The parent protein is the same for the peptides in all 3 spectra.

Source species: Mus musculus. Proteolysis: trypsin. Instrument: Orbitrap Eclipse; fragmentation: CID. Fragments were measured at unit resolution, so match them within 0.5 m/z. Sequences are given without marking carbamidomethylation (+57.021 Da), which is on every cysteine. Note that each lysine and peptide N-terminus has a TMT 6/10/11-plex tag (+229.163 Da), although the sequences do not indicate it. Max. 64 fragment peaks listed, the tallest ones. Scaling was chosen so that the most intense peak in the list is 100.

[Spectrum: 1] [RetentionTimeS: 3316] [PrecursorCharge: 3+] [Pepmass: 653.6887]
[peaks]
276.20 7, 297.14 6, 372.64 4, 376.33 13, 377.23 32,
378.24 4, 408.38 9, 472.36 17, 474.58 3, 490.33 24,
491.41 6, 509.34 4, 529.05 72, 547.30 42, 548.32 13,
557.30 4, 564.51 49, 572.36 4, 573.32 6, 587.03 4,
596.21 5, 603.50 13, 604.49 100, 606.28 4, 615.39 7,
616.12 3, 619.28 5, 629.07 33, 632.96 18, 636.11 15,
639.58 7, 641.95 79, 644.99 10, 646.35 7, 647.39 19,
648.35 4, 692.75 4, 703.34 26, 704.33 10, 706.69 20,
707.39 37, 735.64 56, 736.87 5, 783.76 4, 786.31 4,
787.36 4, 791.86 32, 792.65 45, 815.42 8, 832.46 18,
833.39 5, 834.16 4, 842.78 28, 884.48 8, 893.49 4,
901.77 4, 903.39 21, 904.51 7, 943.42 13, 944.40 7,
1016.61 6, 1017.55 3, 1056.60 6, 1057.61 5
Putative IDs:
1) ASMQPAQIAEGVGITTR | high
Ion assignments:
529.05 b8++
735.64 b13++
564.51 b9++
547.30 y5
629.07 b10++
377.23 y3
791.86 b14++
842.78 b15++
703.34 y7
490.33 y4
903.39 y9
706.69 b12++
647.39 b4
832.46 y8
472.36 y4-H2O or b7++
548.32 y5 M+1
943.42 b7
704.33 y7 M+1
408.38 b6++ or y8-NH3++
815.42 b6
904.51 y9 M+1
276.20 y2
944.40 b7 M+1
646.35 y6
1016.61 y10
1056.60 b8
491.41 y4 M+1
833.39 y8 M+1
1057.61 b8 M+1
378.24 y3 M+1
648.35 b4 M+1
1017.55 y10 M+1

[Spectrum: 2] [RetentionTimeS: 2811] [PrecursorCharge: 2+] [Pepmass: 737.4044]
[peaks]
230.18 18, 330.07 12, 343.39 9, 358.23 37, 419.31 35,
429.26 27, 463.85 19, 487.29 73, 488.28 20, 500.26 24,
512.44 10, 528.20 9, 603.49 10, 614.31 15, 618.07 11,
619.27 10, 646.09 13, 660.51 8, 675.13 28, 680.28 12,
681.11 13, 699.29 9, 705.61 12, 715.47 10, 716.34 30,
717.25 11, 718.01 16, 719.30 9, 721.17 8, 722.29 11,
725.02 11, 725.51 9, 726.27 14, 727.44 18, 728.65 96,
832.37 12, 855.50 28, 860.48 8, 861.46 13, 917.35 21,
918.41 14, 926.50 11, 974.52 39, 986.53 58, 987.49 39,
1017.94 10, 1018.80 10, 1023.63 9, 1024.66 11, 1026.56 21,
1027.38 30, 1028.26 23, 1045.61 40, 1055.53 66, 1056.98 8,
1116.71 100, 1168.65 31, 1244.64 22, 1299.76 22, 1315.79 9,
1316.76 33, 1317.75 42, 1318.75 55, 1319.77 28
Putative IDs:
1) QAAGGLQAELMR | high
Ion assignments:
1116.71 y11
728.65 parent-H2O++
1055.53 b9
1045.61 y10
974.52 y9
358.23 b1
419.31 y3
1168.65 b10
855.50 b7
429.26 b2
500.26 b3
1299.76 b11
727.44 b6
614.31 b5
926.50 b8
860.48 y7

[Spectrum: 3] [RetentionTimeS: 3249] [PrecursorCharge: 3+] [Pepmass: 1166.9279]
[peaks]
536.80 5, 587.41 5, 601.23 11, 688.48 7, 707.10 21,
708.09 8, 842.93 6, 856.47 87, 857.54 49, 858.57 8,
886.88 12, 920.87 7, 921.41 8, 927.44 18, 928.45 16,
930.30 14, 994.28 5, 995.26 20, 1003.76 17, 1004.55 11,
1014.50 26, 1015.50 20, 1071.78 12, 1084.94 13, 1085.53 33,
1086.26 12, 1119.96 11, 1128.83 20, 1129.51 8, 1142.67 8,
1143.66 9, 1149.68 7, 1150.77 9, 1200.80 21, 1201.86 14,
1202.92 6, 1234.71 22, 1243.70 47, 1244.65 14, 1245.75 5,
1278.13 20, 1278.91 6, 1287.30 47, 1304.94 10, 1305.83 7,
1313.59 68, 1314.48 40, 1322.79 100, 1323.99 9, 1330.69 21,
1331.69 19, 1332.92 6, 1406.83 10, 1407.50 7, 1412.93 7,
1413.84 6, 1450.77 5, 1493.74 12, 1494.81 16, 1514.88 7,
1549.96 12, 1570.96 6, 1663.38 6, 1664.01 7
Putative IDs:
1) KLELEEPDSANSSFYSTQSAPASQANLR | high
Ion assignments:
856.47 y8
857.54 y8 M+1
1243.70 y12
1085.53 b15++
1014.50 y10
707.10 b8++
1330.69 y13
1200.80 b6
1278.13 b19-NH3++ or b19-H2O++
1128.83 b16++
1015.50 y10 M+1
1331.69 y13 M+1
927.44 y9
1003.76 b14++
1201.86 b6 M+1
930.30 b13++
1244.65 y12 M+1
1071.78 b5
1493.74 y14
601.23 y5 or b6++
1142.67 y11
688.48 y6
1412.93 b8
842.93 b11++
1413.84 b8 M+1
1570.96 b10
587.41 b1

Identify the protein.
Nuclear mitotic apparatus protein 1 (Numa1, E9Q7G0).